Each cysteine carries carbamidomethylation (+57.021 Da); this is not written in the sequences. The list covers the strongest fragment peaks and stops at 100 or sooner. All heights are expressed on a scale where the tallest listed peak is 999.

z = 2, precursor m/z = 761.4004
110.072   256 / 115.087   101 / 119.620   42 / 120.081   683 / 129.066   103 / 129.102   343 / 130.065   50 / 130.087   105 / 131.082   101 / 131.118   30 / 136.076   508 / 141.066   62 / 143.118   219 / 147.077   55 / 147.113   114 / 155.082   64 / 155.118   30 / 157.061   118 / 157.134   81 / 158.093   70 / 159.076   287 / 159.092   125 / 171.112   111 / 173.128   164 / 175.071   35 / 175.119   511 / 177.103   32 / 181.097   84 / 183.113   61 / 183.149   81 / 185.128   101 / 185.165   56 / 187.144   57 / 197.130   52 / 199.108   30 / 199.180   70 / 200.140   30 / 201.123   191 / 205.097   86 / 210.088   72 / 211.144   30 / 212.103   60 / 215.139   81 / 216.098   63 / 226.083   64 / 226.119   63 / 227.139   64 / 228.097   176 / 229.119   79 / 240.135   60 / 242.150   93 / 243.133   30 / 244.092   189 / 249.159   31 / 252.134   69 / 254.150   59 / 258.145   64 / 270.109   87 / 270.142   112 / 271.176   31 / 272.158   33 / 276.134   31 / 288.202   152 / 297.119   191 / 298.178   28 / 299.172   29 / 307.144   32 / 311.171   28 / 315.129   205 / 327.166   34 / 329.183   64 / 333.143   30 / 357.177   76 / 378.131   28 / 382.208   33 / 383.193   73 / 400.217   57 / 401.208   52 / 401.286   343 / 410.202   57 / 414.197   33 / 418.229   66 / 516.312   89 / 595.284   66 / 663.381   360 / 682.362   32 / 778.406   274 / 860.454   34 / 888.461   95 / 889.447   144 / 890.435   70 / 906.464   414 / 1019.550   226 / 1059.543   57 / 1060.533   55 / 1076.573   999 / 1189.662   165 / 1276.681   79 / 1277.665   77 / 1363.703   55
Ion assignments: y1 +R = 175.119 | y2 +L = 288.202 | y3 +L = 401.286 | y4 +D = 516.312 | y5 +F = 663.381 | y6 +D = 778.406 | y7 +Q = 906.464 | y8 +L = 1019.550 | y9 +G = 1076.573 | y10 +L = 1189.662 | y11 +S = 1276.681 | y12 +S = 1363.703 | y12(2+) = 682.362 | b2 +AS = 159.076 | b4 +SS = 333.143 | y1-17 = 158.093 | y2-17 = 271.176 | y7-18 = 888.461 | y7-17 = 889.447 | y9-17 = 1059.543 | b2-18 = 141.066 | b3-18 = 228.097 | b4-18 = 315.129 | a2 = 131.082 | int. LG-28 = 143.118 | int. SS-28 = 147.077 | int. SS-18 = 157.061 | int. LG = 171.112 | int. SL-28 = 173.128 | int. SS = 175.071 | int. SL-18 = 183.113 | int. SL = 201.123 | int. QD-28 = 216.098 | int. DL = 229.119 | int. SLG-18 = 240.135 | int. LQ = 242.150 | int. QD = 244.092 | int. SLG = 258.145 | int. GLQ = 299.172 | int. LQD = 357.177 | int. DFD = 378.131 | int. GLQD = 414.197 | immonium F = 120.081
Peptide candidates:
1) ASSSLGLQDFDLLR (very strong, 99%)
PTMs: none
Calculated monoisotopic mass: 1520.7835 Da
Error: +1.8 ppm
Bond coverage: 12 of 13
Organism: Homo sapiens
Observed mass: 1520.786 Da

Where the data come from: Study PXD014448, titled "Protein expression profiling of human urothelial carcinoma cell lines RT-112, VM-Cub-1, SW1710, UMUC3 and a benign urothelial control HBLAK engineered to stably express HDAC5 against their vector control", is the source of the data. The sample was taken from Homo sapiens. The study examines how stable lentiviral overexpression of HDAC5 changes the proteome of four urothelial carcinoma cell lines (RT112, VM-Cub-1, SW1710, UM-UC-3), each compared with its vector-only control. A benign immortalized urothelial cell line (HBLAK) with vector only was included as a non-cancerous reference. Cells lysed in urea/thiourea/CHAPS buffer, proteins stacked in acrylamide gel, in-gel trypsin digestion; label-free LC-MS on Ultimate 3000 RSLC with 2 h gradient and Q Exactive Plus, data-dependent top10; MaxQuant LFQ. The digestion used trypsin. Fragmentation: HCD.